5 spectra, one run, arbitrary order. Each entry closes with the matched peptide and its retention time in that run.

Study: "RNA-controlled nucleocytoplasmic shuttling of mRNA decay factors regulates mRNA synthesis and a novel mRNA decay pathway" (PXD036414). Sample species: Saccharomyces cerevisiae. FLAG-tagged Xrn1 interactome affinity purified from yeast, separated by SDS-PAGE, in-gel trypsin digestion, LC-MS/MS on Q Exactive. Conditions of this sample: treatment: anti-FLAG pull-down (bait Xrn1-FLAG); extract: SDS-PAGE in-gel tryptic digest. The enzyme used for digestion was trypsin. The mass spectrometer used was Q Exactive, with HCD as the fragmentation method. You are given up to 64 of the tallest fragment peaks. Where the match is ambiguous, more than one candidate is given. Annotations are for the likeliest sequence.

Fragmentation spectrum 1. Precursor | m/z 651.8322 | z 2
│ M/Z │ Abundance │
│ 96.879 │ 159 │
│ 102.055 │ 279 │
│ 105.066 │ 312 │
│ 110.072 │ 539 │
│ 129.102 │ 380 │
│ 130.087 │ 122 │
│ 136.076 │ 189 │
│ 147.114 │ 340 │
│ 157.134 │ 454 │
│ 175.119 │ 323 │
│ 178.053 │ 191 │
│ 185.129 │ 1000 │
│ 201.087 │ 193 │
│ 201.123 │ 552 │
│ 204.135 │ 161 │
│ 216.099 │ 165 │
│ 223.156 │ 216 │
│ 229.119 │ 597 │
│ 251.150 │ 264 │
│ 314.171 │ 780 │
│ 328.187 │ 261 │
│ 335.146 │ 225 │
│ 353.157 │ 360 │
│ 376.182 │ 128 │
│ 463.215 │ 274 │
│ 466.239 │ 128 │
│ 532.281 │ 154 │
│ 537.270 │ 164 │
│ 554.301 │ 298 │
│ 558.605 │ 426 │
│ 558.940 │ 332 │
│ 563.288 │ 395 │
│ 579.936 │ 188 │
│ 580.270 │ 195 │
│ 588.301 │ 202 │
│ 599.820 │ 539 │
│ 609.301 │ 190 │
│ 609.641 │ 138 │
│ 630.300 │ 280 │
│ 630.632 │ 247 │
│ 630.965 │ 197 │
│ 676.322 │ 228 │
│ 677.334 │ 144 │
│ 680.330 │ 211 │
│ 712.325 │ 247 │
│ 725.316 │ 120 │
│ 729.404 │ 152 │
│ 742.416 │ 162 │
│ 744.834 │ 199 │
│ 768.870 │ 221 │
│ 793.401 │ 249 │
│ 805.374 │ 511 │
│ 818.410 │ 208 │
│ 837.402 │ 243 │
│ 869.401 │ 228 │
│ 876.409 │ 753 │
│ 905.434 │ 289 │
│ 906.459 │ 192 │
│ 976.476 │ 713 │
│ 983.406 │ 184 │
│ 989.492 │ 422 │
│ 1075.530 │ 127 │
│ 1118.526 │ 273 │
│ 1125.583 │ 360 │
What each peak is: E immonium 102.055 | y1-H2O 129.102 | y1-NH3 130.087 | y1 147.114 | a2 157.134 | b2 185.129 | y2 204.135 | b3 314.171 | y4 376.182 | y5 463.215 | y7 676.322 | y8 805.374 | y9 876.409 | y10 989.492 | y11 1118.526
Peptide: LAELAENVSGDGK
Reliability: 99%
Competing matches: n/a
RT: 67.8 min

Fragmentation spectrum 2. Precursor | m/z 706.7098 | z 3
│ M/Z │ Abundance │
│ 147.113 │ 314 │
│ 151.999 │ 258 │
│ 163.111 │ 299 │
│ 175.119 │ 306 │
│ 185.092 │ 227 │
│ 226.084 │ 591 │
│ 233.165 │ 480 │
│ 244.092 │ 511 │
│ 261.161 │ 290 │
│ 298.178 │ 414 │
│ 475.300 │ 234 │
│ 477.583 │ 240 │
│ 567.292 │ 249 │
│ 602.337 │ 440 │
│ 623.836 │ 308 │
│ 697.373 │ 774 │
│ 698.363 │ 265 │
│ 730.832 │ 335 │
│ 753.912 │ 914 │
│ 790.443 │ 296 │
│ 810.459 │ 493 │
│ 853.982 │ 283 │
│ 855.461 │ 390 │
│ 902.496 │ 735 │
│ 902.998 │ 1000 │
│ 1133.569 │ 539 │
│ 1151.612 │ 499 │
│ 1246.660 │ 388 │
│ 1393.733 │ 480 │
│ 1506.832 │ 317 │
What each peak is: y1 175.119 | internal PS 185.092 | b2-H2O 226.084 | internal IF-CO 233.165 | b2 244.092 | internal IF 261.161 | internal PSI 298.178 | y4 475.300 | y10++ 567.292 | y11++ 623.836 | y12++ 697.373 | y13++ 753.912 | y7 790.443 | y14++ 810.459 | y15++ 853.982 | y16++ 902.496 | y16++ M+1 902.998 | y10 1133.569 | y11 1246.660 | y12 1393.733 | y13 1506.832
Peptide: ENAPSIIFIDEVDSIATKR
Reliability: 99%
Competing matches: n/a
RT: 106.7 min

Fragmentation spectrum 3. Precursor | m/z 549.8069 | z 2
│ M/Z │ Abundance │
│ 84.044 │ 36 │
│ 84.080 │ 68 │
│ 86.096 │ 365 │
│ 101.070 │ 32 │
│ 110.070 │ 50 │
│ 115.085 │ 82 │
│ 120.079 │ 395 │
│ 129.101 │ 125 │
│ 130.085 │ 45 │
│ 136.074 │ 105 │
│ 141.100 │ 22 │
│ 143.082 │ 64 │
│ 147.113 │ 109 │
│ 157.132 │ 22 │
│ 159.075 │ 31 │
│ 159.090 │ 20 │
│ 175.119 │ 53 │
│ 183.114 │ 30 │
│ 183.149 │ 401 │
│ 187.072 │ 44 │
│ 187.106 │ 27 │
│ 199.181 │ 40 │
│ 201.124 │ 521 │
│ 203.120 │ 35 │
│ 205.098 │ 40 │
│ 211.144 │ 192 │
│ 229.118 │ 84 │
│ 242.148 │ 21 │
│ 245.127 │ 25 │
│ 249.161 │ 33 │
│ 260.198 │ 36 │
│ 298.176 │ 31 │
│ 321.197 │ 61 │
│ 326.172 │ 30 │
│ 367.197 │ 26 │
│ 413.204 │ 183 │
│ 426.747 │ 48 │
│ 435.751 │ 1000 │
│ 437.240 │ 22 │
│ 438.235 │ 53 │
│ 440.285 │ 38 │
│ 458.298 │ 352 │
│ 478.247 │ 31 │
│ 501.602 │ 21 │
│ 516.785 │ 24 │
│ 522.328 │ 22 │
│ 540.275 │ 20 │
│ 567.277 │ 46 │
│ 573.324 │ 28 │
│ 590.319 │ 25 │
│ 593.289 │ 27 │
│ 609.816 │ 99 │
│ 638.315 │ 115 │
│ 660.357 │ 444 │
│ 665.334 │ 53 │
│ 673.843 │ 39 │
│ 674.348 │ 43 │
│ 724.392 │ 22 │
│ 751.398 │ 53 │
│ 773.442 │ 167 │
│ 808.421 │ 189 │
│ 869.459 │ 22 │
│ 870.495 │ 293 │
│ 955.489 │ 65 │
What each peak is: K-NH3 immonium 84.080 | L/I immonium 86.096 | y1-H2O 129.101 | y1-NH3 130.085 | y1 147.113 | internal LP-CO 183.149 | a2 201.124 | internal LP 211.144 | b2 229.118 | y2 260.198 | a3 298.176 | b3 326.172 | internal PISD 413.204 | y8-H2O++ 426.747 | y8++ 435.751 | y4-H2O 440.285 | y4 458.298 | y5 573.324 | y6 660.357 | y7 773.442 | y8 870.495
Peptide: DLPISDPTLK
Reliability: 99%
Competing matches: n/a
RT: 80.8 min

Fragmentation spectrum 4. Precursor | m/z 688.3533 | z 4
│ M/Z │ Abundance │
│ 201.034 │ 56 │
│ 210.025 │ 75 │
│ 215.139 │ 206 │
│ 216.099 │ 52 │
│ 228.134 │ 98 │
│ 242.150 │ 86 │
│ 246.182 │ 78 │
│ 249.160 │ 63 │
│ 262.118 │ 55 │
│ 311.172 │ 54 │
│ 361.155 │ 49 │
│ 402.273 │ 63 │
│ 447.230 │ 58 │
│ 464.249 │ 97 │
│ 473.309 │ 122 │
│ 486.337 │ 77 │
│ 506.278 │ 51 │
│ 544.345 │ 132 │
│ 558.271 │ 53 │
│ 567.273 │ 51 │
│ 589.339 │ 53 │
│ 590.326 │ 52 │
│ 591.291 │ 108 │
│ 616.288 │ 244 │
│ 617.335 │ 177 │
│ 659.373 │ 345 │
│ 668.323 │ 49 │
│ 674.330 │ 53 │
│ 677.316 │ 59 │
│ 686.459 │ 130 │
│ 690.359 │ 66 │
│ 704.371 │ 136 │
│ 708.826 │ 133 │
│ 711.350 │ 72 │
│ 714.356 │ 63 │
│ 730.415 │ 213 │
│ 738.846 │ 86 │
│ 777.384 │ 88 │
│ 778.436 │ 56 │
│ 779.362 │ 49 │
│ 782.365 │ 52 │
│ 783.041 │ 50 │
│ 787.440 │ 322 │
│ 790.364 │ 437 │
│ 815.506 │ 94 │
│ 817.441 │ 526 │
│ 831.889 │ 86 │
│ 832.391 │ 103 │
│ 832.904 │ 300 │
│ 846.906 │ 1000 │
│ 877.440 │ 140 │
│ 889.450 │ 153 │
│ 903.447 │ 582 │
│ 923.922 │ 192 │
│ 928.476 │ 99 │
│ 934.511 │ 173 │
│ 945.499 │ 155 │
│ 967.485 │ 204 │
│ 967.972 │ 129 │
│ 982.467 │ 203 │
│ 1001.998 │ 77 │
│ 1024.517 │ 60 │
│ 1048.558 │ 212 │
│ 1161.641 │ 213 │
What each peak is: internal TI 215.139 | internal QS 216.099 | internal AGV 228.134 | internal LQ 242.150 | y2 246.182 | y4 402.273 | y10-H2O++ 464.249 | y5 473.309 | y6 544.345 | b5 591.291 | y7 659.373 | b16+++ 674.330 | b6 704.371 | b11++ 708.826 | y8 730.415 | b12++ 790.364 | y9 817.441 | b13++ 846.906 | b14++ 903.447 | y10-NH3 928.476 | y10 945.499 | b15++ 967.485 | b8 982.467 | b16-H2O++ 1001.998
Peptide: RFEGTIYDYRDYILQSADAAGVVK
Reliability: 99%
Competing matches: n/a
RT: 102.7 min

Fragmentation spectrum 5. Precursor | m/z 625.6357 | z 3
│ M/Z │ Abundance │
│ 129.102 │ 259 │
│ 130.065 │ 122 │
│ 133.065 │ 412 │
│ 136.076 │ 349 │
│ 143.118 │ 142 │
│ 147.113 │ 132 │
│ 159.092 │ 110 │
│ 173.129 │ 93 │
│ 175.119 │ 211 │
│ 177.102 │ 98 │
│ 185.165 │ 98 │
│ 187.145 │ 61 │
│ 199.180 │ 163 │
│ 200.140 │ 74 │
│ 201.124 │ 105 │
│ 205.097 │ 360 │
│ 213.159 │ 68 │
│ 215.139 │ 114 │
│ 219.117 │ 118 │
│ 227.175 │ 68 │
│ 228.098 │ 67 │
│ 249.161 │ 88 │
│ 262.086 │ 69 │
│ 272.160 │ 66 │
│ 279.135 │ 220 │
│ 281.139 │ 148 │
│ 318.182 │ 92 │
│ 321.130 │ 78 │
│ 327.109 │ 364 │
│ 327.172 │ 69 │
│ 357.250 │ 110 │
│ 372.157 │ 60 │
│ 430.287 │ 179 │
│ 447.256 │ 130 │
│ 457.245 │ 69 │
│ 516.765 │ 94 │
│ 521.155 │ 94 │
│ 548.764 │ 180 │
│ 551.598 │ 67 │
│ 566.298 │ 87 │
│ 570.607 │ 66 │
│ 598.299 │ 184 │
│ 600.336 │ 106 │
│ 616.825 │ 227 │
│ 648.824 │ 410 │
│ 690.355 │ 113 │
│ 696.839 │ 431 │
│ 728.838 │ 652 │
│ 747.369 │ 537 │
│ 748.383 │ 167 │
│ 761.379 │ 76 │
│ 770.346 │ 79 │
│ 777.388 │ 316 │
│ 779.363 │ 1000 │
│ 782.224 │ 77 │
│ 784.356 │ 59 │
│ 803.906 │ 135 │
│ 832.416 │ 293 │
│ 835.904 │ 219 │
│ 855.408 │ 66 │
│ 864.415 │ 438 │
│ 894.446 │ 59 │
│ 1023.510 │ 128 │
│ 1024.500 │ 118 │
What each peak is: y1 175.119 | a2 177.102 | b2 205.097 | internal GLT 272.160 | b3 318.182 | y3 430.287 | y9-CH4SO++ 516.765 | y9++ 548.764 | y10-CH4SO++ 566.298 | y10++ 598.299 | y11-CH4SO++ 616.825 | y11++ 648.824 | y12-CH4SO++ 696.839 | y12++ 728.838 | y14-CH4SO++ 803.906 | y15-CH4SO++ 832.416 | y14++ 835.904 | y15-H2O++ 855.408 | y15++ 864.415
Peptide: FGLTC[Carbamidomethyl]TVFM[Oxidation]GAEDVRR
Reliability: 99%
Competing matches: n/a
RT: 90.5 min